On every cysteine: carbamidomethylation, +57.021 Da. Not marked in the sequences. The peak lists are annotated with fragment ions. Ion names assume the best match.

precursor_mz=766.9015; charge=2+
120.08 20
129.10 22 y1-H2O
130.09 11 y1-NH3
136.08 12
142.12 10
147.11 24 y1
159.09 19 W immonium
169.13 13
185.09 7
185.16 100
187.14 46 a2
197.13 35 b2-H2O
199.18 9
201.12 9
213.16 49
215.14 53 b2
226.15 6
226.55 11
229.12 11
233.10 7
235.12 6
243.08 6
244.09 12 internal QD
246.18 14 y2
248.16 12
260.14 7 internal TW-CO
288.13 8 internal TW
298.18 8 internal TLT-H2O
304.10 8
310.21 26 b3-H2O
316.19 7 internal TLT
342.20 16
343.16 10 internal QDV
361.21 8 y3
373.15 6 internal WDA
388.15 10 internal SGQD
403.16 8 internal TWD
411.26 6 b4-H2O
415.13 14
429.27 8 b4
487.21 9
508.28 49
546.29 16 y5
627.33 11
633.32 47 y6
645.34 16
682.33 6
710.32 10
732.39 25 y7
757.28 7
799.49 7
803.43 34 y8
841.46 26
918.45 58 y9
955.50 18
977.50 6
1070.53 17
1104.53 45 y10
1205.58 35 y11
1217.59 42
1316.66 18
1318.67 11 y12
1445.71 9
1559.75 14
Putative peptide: LTLTWDAVSGQDVK (very high)
Precursor error: +0.1 ppm
Explained intensity: 51%
Cleavages seen: 11 of 13
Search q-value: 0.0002
Stretches of unproven order: L1-T2, G10-Q11

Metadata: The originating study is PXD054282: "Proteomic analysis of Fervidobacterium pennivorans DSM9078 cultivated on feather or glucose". The specimen is from Fervidobacterium pennivorans DSM 9078. Sample details: strain: DSM 9078; genome: CP003260. The peptides result from digestion with trypsin. Measurements were performed with Orbitrap Exploris 480 as the instrument.